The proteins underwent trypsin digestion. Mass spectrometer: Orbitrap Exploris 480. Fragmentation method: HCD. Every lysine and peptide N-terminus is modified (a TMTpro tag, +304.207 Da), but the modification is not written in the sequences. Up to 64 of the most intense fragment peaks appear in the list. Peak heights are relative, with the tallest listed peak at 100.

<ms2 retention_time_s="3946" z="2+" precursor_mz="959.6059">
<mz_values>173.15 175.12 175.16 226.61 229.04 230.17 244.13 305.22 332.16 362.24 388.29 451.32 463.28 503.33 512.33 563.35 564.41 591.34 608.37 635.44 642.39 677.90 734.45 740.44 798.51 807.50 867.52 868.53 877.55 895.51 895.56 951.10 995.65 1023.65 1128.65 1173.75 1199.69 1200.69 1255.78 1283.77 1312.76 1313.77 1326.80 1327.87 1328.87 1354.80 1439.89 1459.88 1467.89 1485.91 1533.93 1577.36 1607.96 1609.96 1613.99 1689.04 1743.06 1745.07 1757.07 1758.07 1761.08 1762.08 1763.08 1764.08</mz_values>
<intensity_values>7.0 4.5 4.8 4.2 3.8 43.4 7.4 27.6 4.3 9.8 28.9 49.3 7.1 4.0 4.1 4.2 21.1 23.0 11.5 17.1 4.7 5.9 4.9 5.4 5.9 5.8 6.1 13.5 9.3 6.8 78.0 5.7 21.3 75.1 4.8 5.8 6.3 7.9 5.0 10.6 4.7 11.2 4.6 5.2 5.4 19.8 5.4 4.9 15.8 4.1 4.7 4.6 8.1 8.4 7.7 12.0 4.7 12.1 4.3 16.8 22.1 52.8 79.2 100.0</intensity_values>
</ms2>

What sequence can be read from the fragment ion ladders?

Precursor at m/z 959.6059 and 2+, hence neutral mass 1917.197 Da.

y series (read from the C-terminus; start 19.018, water plus a proton):
y1 451.32: +432.30 = K(+304.21)
y2 564.41: +113.09 = L/I
y3 635.44: +71.03 = A
y4 798.51: +163.07 = Y
y5 895.56: +97.05 = P
y6 1327.87: +432.31 = K(+304.21)
From the end of the y ladder to the whole peptide (MH+): 590.33 = residues not identified by this step

b series | from N-terminus | start H+ (1.007):
b1 362.24: +361.23 = G with the terminal +304.21
b2 463.28: +101.04 = T
b3 591.34: +128.06 = Q
b4 1023.65: +432.31 = K(+304.21)
b6 1283.77: +260.12 = possibly L/I + M(+15.99), or P + Y (order not shown)
b7 1354.80: +71.03 = A
b8 1467.89: +113.09 = L/I
What is left from the last b ion to MH+ less water: 432.30 = K(+304.21)

With a calculated mass of 1917.187 Da, GTQKPYALK is the matched peptide. The ladders do not distinguish L from I.

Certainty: very high, 99%
Identified fragments: 895.56 y5, 1023.65 b4, 451.32 y1, 305.22 cleaved tag, 591.34 b3, 995.65 a4, 564.41 y2, 1354.80 b7, 635.44 y3, 1467.89 b8, 1283.77 b6, 362.24 b1, 463.28 b2, 798.51 y4, 677.90 b7(2+), 1328.87 y6 iso1, 1439.89 a8, 1327.87 y6, 1255.78 a6, 734.45 b8(2+), 642.39 b6(2+), 1326.80 a7, 332.16 internal PYA, 563.35 a3, 512.33 b4(2+)